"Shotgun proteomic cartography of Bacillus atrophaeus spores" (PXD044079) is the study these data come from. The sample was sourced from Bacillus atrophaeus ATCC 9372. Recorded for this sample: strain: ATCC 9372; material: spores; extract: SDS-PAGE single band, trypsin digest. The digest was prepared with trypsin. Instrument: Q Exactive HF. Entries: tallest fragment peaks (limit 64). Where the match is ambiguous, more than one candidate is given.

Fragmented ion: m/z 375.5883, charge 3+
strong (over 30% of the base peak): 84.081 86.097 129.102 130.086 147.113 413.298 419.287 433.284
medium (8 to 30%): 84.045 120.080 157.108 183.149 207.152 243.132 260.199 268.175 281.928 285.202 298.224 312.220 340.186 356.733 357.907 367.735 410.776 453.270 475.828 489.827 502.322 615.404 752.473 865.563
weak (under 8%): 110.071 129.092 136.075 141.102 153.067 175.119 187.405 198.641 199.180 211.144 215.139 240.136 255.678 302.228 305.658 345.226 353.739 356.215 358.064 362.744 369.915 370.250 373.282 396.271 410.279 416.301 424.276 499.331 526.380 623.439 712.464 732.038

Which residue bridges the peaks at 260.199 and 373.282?
Difference 113.083, in line with leucine or isoleucine (L/I) (residue mass 113.084).

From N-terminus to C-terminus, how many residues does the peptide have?
Residue count: 9.

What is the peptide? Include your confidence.
#1 RKKPLEIIK (very strong)

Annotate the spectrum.
84.05 E-H2O immonium
84.08 K-NH3 immonium
86.10 L/I immonium
129.10 y1-H2O
130.09 y1-NH3
147.11 y1
183.15 internal-PL-CO
198.64 b3-NH3(2+)
207.15 b3(2+)
211.14 internal-PL
215.14 internal-LE-CO
243.13 internal-LE
255.68 b4(2+)
260.20 y2
268.18 b2-NH3
285.20 b2
312.22 b5(2+)
340.19 internal-PLE
356.22 internal-LEI
356.73 y6(2+)
367.74 b6-H2O(2+)
369.92 parent-NH3(3+)
370.25 parent-NH3(3+) iso1
373.28 y3
396.27 b3-NH3
413.30 b3
424.28 b7-H2O(2+)
433.28 b7(2+)
453.27 internal-PLEI
475.83 y8-H2O(2+)
489.83 b8(2+)
502.32 y4
615.40 y5
623.44 b5
712.46 y6
752.47 b6
865.56 b7

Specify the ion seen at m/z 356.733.
Ion y6(2+) is the peak at m/z 356.733: the last 6 residues (PLEIIK), charge 2+.

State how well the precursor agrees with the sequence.
The error is -0.9 ppm, given a calculated m/z of 375.5886.

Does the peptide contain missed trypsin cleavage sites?
2 missed: after R1 and K2.

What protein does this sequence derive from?
Metal-dependent carboxypeptidase (BATR1942_08895, A0ABN3ZD92), residues 467 to 475.